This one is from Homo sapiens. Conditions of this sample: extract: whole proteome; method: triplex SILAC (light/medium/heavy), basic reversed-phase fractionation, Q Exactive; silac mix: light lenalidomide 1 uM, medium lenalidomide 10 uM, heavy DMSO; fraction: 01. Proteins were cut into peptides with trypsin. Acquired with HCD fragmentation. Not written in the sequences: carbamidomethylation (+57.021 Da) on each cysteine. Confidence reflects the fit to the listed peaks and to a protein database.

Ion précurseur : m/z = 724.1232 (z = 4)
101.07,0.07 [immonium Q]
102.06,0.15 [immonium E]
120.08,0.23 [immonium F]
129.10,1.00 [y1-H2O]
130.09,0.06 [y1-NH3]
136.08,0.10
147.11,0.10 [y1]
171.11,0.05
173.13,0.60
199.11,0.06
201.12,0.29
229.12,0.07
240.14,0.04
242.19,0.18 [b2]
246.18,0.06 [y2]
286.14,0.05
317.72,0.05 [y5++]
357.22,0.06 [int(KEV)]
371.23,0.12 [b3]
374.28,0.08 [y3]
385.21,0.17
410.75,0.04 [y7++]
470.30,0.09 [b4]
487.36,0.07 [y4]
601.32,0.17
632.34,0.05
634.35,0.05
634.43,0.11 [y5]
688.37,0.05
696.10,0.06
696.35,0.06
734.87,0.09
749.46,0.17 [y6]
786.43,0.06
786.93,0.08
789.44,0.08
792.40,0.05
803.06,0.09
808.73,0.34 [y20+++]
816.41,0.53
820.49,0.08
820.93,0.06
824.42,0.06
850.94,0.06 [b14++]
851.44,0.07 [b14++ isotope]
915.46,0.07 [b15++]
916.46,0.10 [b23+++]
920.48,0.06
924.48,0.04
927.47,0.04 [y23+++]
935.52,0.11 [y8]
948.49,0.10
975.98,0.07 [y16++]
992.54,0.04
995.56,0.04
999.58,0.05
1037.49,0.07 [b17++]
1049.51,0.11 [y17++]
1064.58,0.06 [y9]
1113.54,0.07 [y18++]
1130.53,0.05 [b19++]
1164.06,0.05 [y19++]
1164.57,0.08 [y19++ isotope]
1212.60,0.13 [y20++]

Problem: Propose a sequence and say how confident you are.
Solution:
  IKEVPTQFLDRDEEEEDADFLKVK, probability 99%

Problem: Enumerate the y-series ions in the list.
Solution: y1, y2, y3, y4, y5, y6, y7, y8, y9, y16, y17, y18, y19, y20 and y23.

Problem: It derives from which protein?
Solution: Probable ATP-dependent RNA helicase DDX10 (DDX10, Q13206), residues 616 to 639.

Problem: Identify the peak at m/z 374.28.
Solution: m/z: 374.28 | Ion: y3 | Description: the last 3 residues (KVK), charge 1+